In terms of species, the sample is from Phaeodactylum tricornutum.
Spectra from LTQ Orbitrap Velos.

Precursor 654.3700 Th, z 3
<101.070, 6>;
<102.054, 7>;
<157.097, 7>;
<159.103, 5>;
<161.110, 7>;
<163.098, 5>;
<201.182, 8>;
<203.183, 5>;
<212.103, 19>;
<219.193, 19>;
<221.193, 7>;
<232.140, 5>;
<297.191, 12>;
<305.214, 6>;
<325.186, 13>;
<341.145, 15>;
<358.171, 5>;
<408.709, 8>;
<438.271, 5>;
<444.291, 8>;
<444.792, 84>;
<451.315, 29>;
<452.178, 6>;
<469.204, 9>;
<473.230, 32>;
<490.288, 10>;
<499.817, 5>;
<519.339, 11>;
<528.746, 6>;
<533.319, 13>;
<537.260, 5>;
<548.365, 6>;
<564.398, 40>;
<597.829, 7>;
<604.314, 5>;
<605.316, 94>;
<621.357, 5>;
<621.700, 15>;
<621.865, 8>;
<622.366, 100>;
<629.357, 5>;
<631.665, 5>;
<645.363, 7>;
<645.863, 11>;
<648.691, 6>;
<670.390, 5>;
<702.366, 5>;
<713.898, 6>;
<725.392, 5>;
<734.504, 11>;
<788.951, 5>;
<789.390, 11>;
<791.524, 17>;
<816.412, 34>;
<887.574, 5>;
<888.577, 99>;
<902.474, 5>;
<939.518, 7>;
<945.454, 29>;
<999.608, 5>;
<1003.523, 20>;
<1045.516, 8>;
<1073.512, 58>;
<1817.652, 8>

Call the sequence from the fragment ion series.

The 3+ precursor at m/z 654.3700 corresponds to a neutral mass of 1960.088 Da.

Reading from the C-terminal end, the y series starts at water plus a proton (19.018):
y1 451.315: +432.297 = K(+304.21)
y2 564.398: +113.083 = L/I
y4 734.504: +170.106 = maybe A + V, or G + L/I; order not shown
y5 791.524: +57.020 = G
y6 888.577: +97.053 = P
Mass difference, last y ion to MH+: 1072.52 = an unassigned stretch

Series: b; read from: N-terminus; start: a proton (1.007):
b? 490.288: +489.281 = maybe A + N, or G + Q, after taking off the terminal +304.21; order not shown
b? 605.316: +115.028 = D
b? 702.366: +97.050 = P
b? 816.412: +114.046 = N
b? 945.454: +129.042 = E
b? 1073.512: +128.058 = Q

Combined: (489.281 Da)DPNEQPG(170.106 Da)LK[iTRAQ8plex]. These steps give only the mass of each gap. Each L may be isoleucine.

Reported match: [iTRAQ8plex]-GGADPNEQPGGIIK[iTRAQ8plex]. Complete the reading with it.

The gap of 489.281 is [iTRAQ8plex]-GGA, calculated 489.285.
The gap of 170.106 is GI, calculated 170.106.
The whole peptide comes to 1960.084 Da, against 1960.088 measured.

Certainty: high
Labelled peaks: 888.577 [y6]; 605.316 [b4]; 444.792 [y6²⁺]; 1073.512 [b8]; 564.398 [y2]; 816.412 [b6]; 451.315 [y1]; 945.454 [b7]; 212.103 [internal-PN]; 791.524 [y5]; 341.145 [internal-PNE]; 325.186 [internal-PGGI]; 734.504 [y4]; 490.288 [b3]; 469.204 [internal-PNEQ]; 1045.516 [a8]; 621.865 [y9-H2O²⁺ iso1]; 102.054 [immonium E]; 305.214 [cleaved tag]; 101.070 [immonium Q]; 648.691 [p-NH3³⁺]; 621.357 [y9-H2O²⁺]; 702.366 [b5]; 438.271 [internal-PGGII]; 999.608 [y7-NH3]